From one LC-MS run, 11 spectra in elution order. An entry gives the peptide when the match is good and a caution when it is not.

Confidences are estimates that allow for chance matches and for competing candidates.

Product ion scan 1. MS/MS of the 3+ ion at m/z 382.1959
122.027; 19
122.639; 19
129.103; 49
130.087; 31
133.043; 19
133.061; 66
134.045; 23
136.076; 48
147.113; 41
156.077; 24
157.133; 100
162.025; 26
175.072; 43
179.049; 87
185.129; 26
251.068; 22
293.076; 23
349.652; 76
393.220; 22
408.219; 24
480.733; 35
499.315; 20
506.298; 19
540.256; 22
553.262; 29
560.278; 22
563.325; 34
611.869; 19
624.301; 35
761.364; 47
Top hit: ALAQHAGSFDK (good)
Marked peaks: {"129.103": "y1-H2O", "130.087": "y1-NH3", "147.113": "y1", "157.133": "a2", "185.129": "b2", "480.733": "y9²⁺", "553.262": "y5", "624.301": "y6", "761.364": "y7"}

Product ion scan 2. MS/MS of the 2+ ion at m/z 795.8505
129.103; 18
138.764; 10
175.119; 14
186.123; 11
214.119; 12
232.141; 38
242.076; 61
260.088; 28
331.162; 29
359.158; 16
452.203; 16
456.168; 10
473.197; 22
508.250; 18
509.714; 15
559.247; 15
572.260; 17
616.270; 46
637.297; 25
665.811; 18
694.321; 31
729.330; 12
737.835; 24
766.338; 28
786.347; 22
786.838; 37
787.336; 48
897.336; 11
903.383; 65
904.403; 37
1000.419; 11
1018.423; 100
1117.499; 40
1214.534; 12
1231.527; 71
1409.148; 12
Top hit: no reliable match

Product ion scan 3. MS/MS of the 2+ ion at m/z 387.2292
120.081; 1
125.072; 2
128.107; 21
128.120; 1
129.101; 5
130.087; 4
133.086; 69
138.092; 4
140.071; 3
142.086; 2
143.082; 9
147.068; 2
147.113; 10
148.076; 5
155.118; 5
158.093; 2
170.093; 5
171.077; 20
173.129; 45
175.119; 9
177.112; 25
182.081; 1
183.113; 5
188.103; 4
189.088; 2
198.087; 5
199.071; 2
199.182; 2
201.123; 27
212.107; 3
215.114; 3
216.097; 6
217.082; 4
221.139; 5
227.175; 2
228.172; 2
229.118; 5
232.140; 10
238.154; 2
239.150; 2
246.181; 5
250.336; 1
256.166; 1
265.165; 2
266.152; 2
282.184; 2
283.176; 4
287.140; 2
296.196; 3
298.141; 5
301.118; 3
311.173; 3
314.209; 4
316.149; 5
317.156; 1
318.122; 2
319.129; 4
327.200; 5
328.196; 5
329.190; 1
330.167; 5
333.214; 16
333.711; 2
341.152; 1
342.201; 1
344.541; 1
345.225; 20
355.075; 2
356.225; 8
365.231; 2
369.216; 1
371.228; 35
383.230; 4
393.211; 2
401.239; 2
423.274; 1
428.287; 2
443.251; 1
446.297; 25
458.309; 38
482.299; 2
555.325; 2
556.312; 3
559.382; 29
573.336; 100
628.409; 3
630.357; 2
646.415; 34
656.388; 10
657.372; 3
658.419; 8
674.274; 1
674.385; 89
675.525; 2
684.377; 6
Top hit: VTDLLGR (good)
Marked peaks: {"158.093": "y1-NH3", "173.129": "a2", "175.119": "y1", "183.113": "b2-H2O", "189.088": "TD-CO internal", "199.071": "TD-H2O internal", "199.182": "LL-CO internal", "201.123": "b2", "215.114": "y2-NH3", "217.082": "TD internal", "227.175": "LL internal", "229.118": "DL internal", "232.140": "y2", "298.141": "b3-H2O", "316.149": "b3", "328.196": "y3-NH3", "330.167": "TDL internal", "342.201": "DLL internal", "345.225": "y3", "443.251": "TDLL internal", "458.309": "y4", "555.325": "y5-H2O", "556.312": "y5-NH3", "573.336": "y5", "674.385": "y6"}

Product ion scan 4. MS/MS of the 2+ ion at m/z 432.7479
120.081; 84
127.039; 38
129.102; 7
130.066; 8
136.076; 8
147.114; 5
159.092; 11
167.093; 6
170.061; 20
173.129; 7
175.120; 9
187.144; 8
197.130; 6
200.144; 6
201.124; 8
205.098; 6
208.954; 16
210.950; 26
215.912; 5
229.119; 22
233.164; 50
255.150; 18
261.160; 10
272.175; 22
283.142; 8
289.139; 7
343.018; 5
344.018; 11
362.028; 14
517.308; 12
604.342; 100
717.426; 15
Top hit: LFSQKNK (tentative) or FLSGALTR (speculative)
Marked peaks, taking the likeliest candidate: {"120.081": "immonium F", "129.102": "y1-H2O", "147.114": "y1", "233.164": "a2", "261.160": "b2", "517.308": "y4", "604.342": "b5"}

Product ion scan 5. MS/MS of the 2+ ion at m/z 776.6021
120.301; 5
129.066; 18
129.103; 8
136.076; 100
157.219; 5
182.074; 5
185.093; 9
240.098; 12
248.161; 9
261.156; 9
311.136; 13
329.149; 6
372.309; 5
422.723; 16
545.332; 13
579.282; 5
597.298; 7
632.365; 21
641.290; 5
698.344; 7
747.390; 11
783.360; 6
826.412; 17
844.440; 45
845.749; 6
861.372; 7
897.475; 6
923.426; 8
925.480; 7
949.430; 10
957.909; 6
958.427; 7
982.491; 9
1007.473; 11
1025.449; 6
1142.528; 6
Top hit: no peptide assigned

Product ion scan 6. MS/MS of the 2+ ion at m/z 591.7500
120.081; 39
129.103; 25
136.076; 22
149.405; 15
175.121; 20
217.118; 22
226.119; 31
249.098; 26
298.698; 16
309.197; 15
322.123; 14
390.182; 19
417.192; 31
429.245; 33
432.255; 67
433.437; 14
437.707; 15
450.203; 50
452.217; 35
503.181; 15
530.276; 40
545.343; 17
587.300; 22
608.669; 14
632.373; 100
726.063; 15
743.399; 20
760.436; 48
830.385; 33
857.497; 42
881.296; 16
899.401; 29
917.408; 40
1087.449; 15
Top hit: unknown

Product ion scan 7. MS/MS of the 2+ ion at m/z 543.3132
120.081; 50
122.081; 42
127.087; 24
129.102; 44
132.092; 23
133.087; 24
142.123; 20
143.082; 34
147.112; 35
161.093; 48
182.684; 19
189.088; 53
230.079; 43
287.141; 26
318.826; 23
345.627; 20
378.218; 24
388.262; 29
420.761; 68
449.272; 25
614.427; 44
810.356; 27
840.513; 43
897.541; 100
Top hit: STGPELLLQK (good)
Marked peaks: {"129.102": "y1-H2O", "147.112": "y1", "161.093": "a2", "189.088": "b2", "388.262": "y3", "420.761": "y7²⁺", "449.272": "y8²⁺", "614.427": "y5", "840.513": "y7", "897.541": "y8"}

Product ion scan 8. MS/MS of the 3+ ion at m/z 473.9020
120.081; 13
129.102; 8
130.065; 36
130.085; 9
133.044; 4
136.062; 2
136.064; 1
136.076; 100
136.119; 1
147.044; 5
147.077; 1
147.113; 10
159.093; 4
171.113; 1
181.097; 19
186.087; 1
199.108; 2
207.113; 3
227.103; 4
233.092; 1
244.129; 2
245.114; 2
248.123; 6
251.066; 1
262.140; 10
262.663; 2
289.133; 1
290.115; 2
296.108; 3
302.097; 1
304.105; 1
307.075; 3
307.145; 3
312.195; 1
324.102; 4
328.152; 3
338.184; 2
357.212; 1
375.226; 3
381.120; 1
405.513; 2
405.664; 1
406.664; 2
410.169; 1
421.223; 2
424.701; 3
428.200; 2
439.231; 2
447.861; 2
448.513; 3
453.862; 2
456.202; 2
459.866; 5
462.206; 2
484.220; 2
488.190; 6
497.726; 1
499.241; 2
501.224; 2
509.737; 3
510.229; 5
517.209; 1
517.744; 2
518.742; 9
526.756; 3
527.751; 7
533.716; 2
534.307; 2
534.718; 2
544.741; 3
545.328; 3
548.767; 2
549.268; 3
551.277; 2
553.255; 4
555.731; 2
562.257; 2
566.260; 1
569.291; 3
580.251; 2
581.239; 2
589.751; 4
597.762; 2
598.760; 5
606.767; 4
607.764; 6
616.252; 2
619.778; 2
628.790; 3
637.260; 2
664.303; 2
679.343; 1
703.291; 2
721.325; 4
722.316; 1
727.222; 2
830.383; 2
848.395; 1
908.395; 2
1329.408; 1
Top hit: SLHTLFGDELC[+57.0215]K (good)
Marked peaks: {"120.081": "immonium F", "129.102": "y1-H2O", "130.085": "y1-NH3", "133.044": "immonium C(cam)", "147.113": "y1", "289.133": "y2-H2O", "290.115": "y2-NH3", "307.145": "y2", "338.184": "b3", "421.223": "b4-H2O", "439.231": "b4", "534.307": "b5-H2O", "549.268": "y4", "664.303": "y5", "721.325": "y6"}

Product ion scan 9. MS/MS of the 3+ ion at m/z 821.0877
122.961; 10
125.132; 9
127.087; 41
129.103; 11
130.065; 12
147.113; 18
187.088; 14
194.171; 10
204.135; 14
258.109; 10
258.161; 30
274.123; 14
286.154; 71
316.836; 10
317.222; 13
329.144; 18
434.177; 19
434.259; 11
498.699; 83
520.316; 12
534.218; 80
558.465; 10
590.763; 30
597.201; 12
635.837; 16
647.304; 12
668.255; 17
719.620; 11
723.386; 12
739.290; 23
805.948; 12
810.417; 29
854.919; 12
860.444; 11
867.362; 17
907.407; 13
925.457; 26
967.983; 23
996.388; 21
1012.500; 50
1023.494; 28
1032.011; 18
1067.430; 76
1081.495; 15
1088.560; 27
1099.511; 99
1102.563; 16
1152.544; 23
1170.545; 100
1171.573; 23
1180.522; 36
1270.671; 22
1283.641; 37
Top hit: VWIQGAVHGNEPAGDEATQALLGK (good)
Marked peaks: {"129.103": "y1-H2O", "147.113": "y1", "204.135": "y2", "258.161": "a2", "286.154": "b2", "317.222": "y3", "635.837": "y13²⁺", "967.983": "y20²⁺", "1023.494": "y21-NH3²⁺", "1032.011": "y21²⁺", "1088.560": "y22²⁺", "1102.563": "y11", "1270.671": "y13"}
Probable second peptide in the scan: LC[+57.0215]C[+57.0215]YAAQEALLASSDSTSTSSIK, 3+, precursor 821.72. Ions: b2 274.123, y4 434.259, b5 668.255, y7 723.386, b6 739.290, y8 810.417, b8 996.388, b9 1067.430, y11 1099.511, y12 1170.545, b10 1180.522, y13 1283.641

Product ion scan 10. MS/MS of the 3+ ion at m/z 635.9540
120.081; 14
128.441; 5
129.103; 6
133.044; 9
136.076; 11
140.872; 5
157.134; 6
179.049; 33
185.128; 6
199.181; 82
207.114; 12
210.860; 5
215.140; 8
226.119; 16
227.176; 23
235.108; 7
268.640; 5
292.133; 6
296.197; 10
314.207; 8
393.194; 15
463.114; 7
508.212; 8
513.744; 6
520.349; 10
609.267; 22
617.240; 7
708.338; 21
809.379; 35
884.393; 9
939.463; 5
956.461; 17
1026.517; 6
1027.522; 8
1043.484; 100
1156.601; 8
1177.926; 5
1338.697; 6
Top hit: unassigned
Seems to contain ions of: LISFTVTDSMR, 2+, precursor 635.33. Ions: b2 227.176, b3 314.207, y3 393.194, y5 609.267, y6 708.338, y7 809.379, y9 1043.484

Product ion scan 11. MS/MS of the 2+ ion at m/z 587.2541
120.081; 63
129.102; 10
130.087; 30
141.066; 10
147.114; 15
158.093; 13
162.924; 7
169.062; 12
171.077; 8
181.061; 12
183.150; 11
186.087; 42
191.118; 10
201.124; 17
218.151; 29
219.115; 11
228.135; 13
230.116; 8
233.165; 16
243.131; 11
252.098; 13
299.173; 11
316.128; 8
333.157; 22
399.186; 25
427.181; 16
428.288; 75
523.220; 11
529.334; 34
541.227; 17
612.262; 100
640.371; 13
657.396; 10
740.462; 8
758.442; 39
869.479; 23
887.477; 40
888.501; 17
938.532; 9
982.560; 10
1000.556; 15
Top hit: no reliable match

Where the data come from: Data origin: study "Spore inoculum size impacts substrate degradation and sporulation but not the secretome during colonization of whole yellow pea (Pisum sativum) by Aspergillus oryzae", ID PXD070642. Species in the dataset: Lathyrus oleraceus and Aspergillus oryzae RIB40. Experimental condition: material: aqueous extract of colonized pea; time: 7 days; medium: whole yellow pea (solid-state fermentation). Enzymatic digestion was performed using trypsin. Spectra were acquired on Orbitrap Exploris 480.